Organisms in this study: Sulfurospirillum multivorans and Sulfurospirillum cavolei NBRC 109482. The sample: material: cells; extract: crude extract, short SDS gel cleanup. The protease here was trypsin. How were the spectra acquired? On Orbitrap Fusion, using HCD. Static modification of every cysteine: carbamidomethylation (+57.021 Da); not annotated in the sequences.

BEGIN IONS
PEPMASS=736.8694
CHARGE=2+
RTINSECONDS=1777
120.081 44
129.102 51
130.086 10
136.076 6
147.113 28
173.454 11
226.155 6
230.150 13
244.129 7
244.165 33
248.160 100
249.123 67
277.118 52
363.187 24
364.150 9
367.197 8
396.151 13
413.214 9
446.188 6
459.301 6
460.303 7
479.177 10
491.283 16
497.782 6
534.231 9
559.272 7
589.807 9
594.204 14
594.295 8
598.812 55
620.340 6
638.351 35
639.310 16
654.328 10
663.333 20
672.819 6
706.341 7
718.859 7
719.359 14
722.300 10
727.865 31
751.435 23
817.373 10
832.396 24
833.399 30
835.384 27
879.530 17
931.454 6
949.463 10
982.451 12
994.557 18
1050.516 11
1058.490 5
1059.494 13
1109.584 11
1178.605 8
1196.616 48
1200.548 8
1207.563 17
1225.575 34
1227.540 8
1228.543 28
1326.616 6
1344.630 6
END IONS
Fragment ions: 120.08 is Imm-F, 129.10 is y1-H2O, 130.09 is y1-NH3, 147.11 is y1, 230.15 is y2-H2O, 244.13 is internal DK, 248.16 is y2, 249.12 is a2, 277.12 is b2, 363.19 is y3, 364.15 is b3, 446.19 is internal SDDK, 479.18 is b4, 491.28 is y4, 497.78 is y8(2+), 589.81 is y10-H2O(2+), 594.20 is b5, 598.81 is y10(2+), 620.34 is y5-H2O, 638.35 is y5, 654.33 is y11-H2O(2+), 663.33 is y11(2+), 722.30 is b6, 727.87 is prec-H2O(2+), 751.44 is y6, 817.37 is b7-H2O, 835.38 is b7, 879.53 is y7, 982.45 is b8, 994.56 is y8, 1109.58 is y9, 1178.61 is y10-H2O, 1196.62 is y10, 1207.56 is b10-H2O, 1225.58 is b10, 1326.62 is b11
Call: FESDDKIFKDTK
Confidence: secure
Chemical formula: C66H101N15O23; Mass error: +3.2 ppm; Intensity explained: 73%; Cleavages seen: 11 of 11; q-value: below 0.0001; Organism: Sulfurospirillum multivorans; Neutral mass: 1471.724 Da; Residues whose order the peaks leave open: none